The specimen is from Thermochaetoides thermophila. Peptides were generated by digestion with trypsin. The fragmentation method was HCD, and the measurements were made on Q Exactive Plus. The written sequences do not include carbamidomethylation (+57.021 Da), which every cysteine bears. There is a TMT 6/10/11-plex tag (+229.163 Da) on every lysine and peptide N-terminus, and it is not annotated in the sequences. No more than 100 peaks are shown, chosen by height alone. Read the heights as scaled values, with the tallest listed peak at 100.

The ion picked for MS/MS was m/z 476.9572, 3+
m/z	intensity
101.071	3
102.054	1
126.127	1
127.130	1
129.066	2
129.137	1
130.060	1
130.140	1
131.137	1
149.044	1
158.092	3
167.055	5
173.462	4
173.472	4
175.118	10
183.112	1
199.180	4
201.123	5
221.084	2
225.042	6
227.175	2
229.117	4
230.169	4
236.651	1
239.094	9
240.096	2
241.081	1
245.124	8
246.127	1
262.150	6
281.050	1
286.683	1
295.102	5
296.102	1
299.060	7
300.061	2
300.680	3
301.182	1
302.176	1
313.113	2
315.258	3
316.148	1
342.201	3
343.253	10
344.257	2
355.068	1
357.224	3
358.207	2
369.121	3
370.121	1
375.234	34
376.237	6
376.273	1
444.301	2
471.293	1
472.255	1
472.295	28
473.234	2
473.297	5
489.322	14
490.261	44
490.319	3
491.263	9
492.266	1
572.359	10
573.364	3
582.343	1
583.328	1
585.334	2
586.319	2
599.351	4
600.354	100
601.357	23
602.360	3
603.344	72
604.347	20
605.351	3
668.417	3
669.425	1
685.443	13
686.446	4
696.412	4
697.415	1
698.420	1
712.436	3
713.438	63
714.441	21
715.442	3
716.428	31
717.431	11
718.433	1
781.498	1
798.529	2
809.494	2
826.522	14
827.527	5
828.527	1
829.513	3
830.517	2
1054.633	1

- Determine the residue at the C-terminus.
  Arginine, written R.

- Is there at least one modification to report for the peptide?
  No modifications to list.

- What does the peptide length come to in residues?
  Number of residues: 10.

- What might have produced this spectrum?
  IEQLLLDISR 0.99

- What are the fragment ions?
  101.071 imm(Q)
102.054 imm(E)
126.127 reporter ion
127.130 reporter ion
129.137 reporter ion
130.140 reporter ion
131.137 reporter ion
158.092 y1-NH3+
175.118 y1+
183.112 int(IS-H2O)
199.180 int(LL-CO)
201.123 int(IS)
227.175 int(LL)
229.117 int(LD)
230.169 whole tag
245.124 y2-NH3+
246.127 y2-NH3+ iso1
262.150 y2+
302.176 y5++
315.258 a1+
316.148 int(DIS)
342.201 int(LLD)
343.253 b1+
344.257 b1+ iso1
357.224 y3-H2O+
358.207 y3-NH3+
375.234 y3+
376.237 y3+ iso1
444.301 a2+
472.255 y4-H2O+
472.295 b2+
473.234 y4-NH3+
473.297 b2+ iso1
490.261 y4+
491.263 y4+ iso1
492.266 y4+ iso2
572.359 a3+
573.364 a3+ iso1
582.343 b3-H2O+
583.328 b3-NH3+
585.334 y5-H2O+
586.319 y5-NH3+
600.354 b3+
601.357 b3+ iso1
602.360 b3+ iso2
603.344 y5+
604.347 y5+ iso1
605.351 y5+ iso2
685.443 a4+
686.446 a4+ iso1
696.412 b4-NH3+
697.415 b4-NH3+ iso1
698.420 b4-NH3+ iso2
713.438 b4+
714.441 b4+ iso1
715.442 b4+ iso2
716.428 y6+
717.431 y6+ iso1
718.433 y6+ iso2
798.529 a5+
809.494 b5-NH3+
826.522 b5+
827.527 b5+ iso1
828.527 b5+ iso2
829.513 y7+
830.517 y7+ iso1
1054.633 b7+

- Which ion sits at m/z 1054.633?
  The ion b7+ gives the peak at m/z 1054.633; it corresponds to the first 7 residues (IEQLLLD), charge 1+.

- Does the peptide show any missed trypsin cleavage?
  No, none.

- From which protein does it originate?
  EDC4-like protein pdc1 beta-propeller domain-containing protein (CTHT_0007720, G0RYS4, Chaetomium thermophilum), residues 1605 to 1614.